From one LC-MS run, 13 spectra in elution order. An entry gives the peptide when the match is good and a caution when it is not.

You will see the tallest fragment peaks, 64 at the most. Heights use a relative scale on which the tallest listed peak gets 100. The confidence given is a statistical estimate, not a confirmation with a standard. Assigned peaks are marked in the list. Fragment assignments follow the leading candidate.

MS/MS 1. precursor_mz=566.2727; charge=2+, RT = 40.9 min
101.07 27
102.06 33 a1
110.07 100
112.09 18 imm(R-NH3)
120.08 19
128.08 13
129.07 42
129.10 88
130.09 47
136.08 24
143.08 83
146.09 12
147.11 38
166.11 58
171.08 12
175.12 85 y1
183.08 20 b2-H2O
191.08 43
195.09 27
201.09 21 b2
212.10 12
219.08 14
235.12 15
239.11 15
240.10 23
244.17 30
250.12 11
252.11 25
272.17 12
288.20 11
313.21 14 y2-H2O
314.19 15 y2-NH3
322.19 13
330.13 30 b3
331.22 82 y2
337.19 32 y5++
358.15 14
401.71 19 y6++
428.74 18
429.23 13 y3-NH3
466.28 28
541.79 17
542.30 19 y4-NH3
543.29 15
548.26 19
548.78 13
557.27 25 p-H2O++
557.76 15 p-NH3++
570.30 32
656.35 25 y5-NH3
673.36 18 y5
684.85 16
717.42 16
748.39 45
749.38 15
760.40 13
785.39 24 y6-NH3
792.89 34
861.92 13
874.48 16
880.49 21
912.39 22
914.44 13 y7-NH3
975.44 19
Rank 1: [Formyl]-TAEENLDRR (probable, 85%)
Modified residues: formylation on the N-terminus
Elemental formula: C44H74N16O19
Precursor mass error: -0.7 ppm
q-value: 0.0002
Organism: Mus musculus

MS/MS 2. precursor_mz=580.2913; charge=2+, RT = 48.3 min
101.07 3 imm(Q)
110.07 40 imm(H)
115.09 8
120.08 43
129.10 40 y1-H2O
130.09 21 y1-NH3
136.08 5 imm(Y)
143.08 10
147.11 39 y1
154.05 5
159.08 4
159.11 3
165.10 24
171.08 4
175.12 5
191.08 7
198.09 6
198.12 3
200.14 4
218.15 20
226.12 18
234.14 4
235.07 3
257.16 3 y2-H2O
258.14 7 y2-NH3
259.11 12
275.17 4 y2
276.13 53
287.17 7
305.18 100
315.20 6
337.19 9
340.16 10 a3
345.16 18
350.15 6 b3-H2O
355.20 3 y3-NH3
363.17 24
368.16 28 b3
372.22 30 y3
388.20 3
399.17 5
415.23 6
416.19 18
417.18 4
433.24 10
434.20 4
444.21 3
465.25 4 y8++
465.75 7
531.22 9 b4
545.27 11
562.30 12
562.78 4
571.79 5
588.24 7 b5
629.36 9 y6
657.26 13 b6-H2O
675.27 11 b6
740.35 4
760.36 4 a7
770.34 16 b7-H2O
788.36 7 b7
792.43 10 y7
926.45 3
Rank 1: [Formyl]-TTHYGSLPQK (uncertain, 60%) / TT[Formyl]HYGSLPQK (outside chance, 15%) / T[Formyl]THYGSLPQK (outside chance, 15%)
Positional isomers that this scan does not fully resolve.
Organism: Mus musculus

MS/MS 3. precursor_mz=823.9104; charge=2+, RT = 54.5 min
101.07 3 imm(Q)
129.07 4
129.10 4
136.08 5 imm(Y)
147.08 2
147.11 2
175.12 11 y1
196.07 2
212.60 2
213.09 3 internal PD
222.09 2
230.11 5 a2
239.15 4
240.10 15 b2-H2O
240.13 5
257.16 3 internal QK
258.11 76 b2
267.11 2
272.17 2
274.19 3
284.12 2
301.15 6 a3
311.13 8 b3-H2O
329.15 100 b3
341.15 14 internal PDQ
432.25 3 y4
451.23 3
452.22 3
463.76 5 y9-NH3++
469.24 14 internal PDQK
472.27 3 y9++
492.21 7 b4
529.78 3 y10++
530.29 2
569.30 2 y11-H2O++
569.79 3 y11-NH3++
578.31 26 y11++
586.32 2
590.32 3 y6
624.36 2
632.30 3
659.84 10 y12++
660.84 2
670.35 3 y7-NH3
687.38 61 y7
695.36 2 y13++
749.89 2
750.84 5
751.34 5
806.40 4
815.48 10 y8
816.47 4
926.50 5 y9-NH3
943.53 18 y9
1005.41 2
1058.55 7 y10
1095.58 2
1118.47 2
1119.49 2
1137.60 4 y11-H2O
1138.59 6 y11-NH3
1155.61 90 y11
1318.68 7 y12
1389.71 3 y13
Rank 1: [Formyl]-TQAYPDQKPGTSGLR (probable, 85%)
Modified residues: formylation on the N-terminus
Elemental formula: C70H111N21O25
Precursor mass error: +0.2 ppm
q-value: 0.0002
Organism: Mus musculus

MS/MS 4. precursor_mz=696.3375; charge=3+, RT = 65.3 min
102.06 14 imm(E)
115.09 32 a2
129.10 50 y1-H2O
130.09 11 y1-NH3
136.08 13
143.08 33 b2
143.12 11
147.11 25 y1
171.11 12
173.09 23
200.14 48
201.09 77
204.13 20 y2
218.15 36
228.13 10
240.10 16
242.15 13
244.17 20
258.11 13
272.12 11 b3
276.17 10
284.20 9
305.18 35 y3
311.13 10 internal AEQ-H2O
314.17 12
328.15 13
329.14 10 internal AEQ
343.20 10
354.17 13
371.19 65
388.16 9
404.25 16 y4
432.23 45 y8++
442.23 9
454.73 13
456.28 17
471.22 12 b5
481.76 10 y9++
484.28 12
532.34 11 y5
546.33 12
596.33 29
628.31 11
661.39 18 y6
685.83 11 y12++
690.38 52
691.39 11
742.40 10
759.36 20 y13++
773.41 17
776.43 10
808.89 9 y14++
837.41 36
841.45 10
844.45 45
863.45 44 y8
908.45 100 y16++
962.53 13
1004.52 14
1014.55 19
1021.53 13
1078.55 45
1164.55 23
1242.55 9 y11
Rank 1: AAEQAVFKC[Trioxidation]EVSDEKVTGK (probable, 90%)
Modified residues: trioxidation on C9
Elemental formula: C87H143N23O34S
Precursor mass error: +0.9 ppm
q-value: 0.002
Organism: Mus musculus

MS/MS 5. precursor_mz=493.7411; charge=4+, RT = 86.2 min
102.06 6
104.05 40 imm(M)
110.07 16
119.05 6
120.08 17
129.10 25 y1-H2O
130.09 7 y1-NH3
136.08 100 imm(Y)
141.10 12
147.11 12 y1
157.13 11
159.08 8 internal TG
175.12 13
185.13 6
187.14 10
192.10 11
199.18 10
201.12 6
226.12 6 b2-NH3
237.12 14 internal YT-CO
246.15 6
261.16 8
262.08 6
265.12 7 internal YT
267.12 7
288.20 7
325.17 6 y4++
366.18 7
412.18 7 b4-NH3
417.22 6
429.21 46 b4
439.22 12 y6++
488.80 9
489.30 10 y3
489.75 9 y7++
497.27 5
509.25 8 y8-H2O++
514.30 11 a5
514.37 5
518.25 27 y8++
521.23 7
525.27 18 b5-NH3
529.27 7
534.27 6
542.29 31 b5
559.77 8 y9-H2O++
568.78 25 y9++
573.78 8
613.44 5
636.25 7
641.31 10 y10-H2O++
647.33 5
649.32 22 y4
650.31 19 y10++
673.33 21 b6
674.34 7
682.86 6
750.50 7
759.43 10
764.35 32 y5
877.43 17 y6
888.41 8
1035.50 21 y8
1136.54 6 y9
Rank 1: [Carbamidomethyl]-KGADIMYTGTLDC[Carbamidomethyl]WRK (uncertain, 40%) / K[Carbamidomethyl]GADIMYTGTLDC[Carbamidomethyl]WRK (outside chance, 25%) / KGAD[Carbamidomethyl]IMYTGTLDC[Carbamidomethyl]WRK (outside chance, 5%)
Positional isomers that this scan does not fully resolve.

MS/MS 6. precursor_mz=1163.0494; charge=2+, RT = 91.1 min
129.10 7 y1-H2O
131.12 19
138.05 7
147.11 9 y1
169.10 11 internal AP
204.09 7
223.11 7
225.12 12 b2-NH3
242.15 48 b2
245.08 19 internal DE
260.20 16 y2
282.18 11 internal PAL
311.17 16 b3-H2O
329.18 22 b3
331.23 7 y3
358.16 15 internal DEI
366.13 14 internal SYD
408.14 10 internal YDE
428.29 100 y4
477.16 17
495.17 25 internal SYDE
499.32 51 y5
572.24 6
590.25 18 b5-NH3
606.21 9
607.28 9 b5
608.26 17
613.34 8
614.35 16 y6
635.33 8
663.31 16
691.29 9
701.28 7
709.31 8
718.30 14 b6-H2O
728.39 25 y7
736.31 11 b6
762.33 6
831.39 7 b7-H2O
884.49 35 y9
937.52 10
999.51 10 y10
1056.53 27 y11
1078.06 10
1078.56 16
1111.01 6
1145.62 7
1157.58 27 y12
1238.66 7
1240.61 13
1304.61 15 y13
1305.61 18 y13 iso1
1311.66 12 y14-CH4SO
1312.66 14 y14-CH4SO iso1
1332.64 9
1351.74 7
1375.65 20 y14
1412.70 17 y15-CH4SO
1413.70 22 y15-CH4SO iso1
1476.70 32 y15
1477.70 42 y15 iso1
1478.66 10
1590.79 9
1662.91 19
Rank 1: LQSYDEITAM[Oxidation]TGDGVNDAPALK (secure, 99%)
Modified residues: oxidation on M10
Elemental formula: C98H157N25O38S
Precursor mass error: +0.0 ppm
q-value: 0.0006
Organism: Mus musculus
Termini: one end was not made by the enzyme

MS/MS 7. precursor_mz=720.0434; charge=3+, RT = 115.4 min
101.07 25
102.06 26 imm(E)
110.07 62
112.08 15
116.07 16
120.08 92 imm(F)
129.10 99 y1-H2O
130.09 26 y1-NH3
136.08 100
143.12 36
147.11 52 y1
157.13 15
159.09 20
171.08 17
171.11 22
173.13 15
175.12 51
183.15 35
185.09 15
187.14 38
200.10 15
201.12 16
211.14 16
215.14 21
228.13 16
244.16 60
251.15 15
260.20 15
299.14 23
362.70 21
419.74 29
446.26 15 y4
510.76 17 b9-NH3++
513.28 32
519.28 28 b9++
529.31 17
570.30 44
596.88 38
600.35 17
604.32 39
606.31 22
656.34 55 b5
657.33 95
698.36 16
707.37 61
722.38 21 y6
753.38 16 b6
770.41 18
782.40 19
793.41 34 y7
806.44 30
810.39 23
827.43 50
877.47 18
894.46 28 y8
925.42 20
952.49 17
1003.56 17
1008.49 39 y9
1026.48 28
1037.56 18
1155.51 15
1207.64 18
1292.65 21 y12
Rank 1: [Formyl]-LRKDDPIGNLNTAFEVAEK (uncertain, 55%) / LRK[Formyl]DDPIGNLNTAFEVAEK (outside chance, 10%)
Positional isomers that this scan does not fully resolve.

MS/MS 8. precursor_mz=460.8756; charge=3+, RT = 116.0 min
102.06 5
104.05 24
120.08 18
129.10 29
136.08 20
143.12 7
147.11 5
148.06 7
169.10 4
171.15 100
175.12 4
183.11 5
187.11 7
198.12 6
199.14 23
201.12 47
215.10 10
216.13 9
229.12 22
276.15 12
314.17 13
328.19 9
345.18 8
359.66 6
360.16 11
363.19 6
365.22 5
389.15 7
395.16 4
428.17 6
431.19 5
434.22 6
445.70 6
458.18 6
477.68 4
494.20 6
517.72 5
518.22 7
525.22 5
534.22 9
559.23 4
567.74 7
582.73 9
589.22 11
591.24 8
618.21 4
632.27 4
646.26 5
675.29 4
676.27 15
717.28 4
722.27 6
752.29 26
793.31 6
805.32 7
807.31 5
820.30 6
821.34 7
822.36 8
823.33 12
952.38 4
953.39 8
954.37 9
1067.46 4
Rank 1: not identified

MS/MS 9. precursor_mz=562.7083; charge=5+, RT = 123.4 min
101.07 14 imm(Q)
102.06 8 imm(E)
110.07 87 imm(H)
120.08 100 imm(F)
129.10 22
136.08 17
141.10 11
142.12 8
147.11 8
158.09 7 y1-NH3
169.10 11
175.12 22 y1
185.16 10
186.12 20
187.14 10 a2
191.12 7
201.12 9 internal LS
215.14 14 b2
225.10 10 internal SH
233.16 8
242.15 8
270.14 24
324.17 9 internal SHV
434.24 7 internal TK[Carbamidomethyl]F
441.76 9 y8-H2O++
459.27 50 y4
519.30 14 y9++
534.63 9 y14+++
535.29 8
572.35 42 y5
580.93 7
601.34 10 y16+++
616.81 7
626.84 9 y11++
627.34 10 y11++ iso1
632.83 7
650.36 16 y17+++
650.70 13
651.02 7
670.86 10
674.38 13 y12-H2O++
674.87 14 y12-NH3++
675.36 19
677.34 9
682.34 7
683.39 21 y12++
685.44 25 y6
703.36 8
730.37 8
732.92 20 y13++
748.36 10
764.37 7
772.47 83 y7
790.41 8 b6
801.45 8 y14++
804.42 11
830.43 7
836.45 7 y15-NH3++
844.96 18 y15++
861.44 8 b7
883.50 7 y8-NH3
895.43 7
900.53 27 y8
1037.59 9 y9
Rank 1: ITK[Carbamidomethyl]FENAFLSHVISQHQSLLGNIR (uncertain, 55%) / ITKFE[Carbamidomethyl]NAFLSHVISQHQSLLGNIR (outside chance, 10%)
Positional isomers that this scan does not fully resolve.

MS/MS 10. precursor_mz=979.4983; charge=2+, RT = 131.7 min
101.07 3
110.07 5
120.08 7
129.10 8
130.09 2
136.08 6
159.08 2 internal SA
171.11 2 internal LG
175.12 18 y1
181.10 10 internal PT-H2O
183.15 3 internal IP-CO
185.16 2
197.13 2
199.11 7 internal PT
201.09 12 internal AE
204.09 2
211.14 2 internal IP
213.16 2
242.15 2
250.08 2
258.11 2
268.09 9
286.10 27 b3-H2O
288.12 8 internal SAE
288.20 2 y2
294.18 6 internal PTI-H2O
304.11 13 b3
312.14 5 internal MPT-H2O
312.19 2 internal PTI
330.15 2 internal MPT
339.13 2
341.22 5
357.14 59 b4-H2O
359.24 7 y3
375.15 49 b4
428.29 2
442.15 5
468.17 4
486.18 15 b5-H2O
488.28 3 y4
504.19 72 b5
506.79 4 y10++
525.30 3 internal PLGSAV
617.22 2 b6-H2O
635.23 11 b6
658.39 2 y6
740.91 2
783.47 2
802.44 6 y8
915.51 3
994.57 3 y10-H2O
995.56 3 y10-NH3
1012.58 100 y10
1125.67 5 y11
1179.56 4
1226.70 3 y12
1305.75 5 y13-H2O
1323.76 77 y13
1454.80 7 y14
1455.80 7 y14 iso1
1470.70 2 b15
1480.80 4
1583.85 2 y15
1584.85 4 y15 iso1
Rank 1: [Formyl]-TSSAEMPTIPLGSAVEAIR (probable, 85%)
Modified residues: formylation on the N-terminus
Elemental formula: C83H140N22O30S
Precursor mass error: -0.3 ppm
Organism: Mus musculus

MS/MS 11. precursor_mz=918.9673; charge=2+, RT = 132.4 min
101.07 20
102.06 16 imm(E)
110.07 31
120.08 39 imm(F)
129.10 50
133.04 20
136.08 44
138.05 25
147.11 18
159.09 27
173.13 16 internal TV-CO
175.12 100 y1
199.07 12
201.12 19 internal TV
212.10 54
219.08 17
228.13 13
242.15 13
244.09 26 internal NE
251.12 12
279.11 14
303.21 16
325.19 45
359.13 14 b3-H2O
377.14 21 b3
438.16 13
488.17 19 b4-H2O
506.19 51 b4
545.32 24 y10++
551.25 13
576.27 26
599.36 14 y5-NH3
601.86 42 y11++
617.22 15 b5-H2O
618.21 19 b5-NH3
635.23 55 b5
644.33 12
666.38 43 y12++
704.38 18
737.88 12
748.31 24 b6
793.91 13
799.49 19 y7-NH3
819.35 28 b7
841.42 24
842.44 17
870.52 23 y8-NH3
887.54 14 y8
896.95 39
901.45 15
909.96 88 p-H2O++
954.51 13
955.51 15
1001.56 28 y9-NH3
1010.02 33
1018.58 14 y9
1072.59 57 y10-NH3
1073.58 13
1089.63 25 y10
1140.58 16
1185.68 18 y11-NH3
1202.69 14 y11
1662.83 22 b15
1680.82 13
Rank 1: [Formyl]-FSNEEIAMATVTALRR (outside chance, 25%) / FS[Formyl]NEEIAMATVTALRR (outside chance, 10%)
Positional isomers that this scan does not fully resolve.

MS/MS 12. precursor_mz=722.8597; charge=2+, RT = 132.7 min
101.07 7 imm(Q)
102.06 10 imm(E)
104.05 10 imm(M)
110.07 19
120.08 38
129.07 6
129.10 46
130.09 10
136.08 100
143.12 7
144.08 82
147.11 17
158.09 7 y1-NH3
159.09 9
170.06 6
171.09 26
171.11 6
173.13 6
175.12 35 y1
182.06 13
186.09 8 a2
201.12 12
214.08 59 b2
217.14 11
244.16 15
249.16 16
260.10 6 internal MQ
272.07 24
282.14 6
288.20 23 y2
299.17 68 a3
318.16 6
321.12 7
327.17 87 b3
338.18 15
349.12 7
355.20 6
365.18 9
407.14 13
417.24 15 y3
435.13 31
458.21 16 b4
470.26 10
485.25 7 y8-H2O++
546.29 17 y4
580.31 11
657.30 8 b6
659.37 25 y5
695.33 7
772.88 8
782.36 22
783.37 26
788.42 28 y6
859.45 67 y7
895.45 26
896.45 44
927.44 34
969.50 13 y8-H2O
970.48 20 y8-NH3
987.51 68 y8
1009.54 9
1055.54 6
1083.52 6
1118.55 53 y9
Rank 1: [Formyl]-ANLMQAEIEELR (probable, 90%)
Modified residues: formylation on the N-terminus
Elemental formula: C60H101N17O22S
Precursor mass error: +1.4 ppm
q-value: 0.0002
Organism: Mus musculus

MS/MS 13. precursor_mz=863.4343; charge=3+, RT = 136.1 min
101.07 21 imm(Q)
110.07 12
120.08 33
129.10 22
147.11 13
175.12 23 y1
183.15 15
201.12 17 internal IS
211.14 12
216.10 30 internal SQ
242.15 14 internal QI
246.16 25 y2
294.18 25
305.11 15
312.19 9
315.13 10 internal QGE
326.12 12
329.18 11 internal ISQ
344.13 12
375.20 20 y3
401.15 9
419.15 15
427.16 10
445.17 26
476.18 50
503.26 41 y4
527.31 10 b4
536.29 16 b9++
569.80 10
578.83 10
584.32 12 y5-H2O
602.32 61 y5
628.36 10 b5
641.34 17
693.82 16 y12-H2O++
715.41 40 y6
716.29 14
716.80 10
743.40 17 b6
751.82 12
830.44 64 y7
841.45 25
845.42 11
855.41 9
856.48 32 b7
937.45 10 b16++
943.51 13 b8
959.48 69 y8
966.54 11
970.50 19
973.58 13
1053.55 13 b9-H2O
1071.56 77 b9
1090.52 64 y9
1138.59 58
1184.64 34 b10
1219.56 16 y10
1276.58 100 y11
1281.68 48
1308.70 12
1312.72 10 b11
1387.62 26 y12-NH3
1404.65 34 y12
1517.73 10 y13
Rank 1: KK[Formyl]LETDISQIQGEMEDIVQEAR (probable, 85%)
Modified residues: formylation on K2
Elemental formula: C108H182N30O41S
Precursor mass error: +0.4 ppm
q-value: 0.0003

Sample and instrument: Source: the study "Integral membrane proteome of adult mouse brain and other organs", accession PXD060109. This sample is of Mus musculus origin. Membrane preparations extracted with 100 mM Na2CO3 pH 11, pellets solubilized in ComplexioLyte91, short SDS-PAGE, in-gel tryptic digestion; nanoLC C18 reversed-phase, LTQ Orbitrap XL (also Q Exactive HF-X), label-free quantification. Experimental condition: genotype: wild type; material: skeletal muscle; extract: integral membrane fraction (carbonate-extracted); time: adult. Digestion was done with trypsin.